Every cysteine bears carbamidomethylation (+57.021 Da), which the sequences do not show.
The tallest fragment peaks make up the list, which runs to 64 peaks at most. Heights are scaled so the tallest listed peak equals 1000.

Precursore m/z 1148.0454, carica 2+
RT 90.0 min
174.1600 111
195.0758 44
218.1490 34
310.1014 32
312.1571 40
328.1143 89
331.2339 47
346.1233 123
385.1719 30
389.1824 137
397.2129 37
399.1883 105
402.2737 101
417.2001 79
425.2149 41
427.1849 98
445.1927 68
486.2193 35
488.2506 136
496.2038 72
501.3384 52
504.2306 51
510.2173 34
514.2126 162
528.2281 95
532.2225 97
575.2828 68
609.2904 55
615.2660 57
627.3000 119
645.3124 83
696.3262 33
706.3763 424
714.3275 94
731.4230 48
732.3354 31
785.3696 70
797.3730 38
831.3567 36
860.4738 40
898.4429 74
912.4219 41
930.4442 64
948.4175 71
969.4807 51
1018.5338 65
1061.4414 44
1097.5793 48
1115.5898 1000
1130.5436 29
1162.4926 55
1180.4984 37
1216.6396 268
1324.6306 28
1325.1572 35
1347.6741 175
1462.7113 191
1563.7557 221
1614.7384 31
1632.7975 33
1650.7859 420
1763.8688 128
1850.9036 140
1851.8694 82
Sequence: ETDVSLSTDMTPGTETEVALAK
Certainty: confident
Mods: none
Monoisotopic mass: 2294.0835 Da
Bond coverage: 16 of 21
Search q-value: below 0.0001
Precursor neutral mass: 2294.076 Da
Order taken from the database: E1-D3, G13-T14, T16-E17, A21-K22
Peak assignments: 218.1490 (y2); 328.1143 (b3-H2O); 331.2339 (y3); 346.1233 (b3); 385.1719 (int PGTE); 402.2737 (y4); 417.2001 (a4); 427.1849 (b4-H2O); 445.1927 (b4); 486.2193 (int PGTET); 501.3384 (y5); 504.2306 (a5); 514.2126 (b5-H2O); 532.2225 (b5); 627.3000 (b6-H2O); 645.3124 (b6); 714.3275 (b7-H2O); 731.4230 (y7); 732.3354 (b7); 860.4738 (y8); 948.4175 (b9); 1018.5338 (y10); 1061.4414 (b10-H2O); 1097.5793 (y11-H2O); 1115.5898 (y11); 1162.4926 (b11-H2O); 1180.4984 (b11); 1216.6396 (y12); 1347.6741 (y13); 1462.7113 (y14); 1563.7557 (y15); 1632.7975 (y16-H2O); 1650.7859 (y16); 1763.8688 (y17); 1850.9036 (y18)

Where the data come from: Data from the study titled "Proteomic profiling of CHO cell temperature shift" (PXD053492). Source organism: Cricetulus griseus. Recorded for this sample: strain: CHO-K1 (monoclonal antibody producing); material: cells; medium: SFM-II; treatment: 37 °C (no shift). Protein digestion was performed with trypsin. Fragment spectra were generated by HCD and measured on Orbitrap Eclipse.